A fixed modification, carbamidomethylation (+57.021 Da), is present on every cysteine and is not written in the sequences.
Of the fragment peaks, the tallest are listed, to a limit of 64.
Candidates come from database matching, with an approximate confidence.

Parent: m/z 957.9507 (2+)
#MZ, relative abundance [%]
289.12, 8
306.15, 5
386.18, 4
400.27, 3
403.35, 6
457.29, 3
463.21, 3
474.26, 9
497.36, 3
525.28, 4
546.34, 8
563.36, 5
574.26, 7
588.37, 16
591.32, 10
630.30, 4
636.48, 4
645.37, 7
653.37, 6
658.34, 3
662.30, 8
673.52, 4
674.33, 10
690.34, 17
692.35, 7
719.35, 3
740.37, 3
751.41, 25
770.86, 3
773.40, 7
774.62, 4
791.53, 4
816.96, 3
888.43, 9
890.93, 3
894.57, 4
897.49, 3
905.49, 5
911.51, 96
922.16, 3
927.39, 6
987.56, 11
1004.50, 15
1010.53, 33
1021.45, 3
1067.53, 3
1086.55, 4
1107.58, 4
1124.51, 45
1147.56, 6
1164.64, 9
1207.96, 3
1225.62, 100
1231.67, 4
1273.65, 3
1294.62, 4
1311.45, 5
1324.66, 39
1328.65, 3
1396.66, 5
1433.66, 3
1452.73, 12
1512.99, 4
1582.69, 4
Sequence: WFEGAVTNVCYNALDR
Confidence: 0.99
Modified residues: only the fixed ones
Theoretical neutral mass: 1913.8730 Da
Intensity explained: 75%
Backbone bonds with an ion: 10 of 15
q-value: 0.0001
Residues whose order the peaks leave open: W1-E3, G4-A5, L14-R16
Ion assignments:
- y10, 1225.62
- y7, 911.51
- y9, 1124.51
- y11, 1324.66
- y8, 1010.53
- y6, 751.41
- b6, 690.34
- y5, 588.37
- b9, 1004.50
- y13, 1452.73
- b9-NH3, 987.56
- b5, 591.32
- y4, 474.26
- b10, 1164.64
- b8-NH3, 888.43
- a6, 662.30
- b7-H2O, 773.40
- b10-NH3, 1147.56
- y3, 403.35
- a2, 306.15
- a5, 563.36
- b8, 905.49
- y9-NH3, 1107.58
- y3-NH3, 386.18
- y4-NH3, 457.29
- b3, 463.21

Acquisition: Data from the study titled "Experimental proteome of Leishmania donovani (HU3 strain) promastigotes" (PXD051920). The biological source of the sample is Leishmania donovani. Sample details: strain: HU3; material: promastigote cells; time: mid-logarithmic growth phase; medium: RPMI with 10% fetal bovine serum and hemin. Enzymatic digestion was performed using trypsin. Recorded on LTQ Orbitrap Velos. Fragment m/z values are accurate only to about 0.5.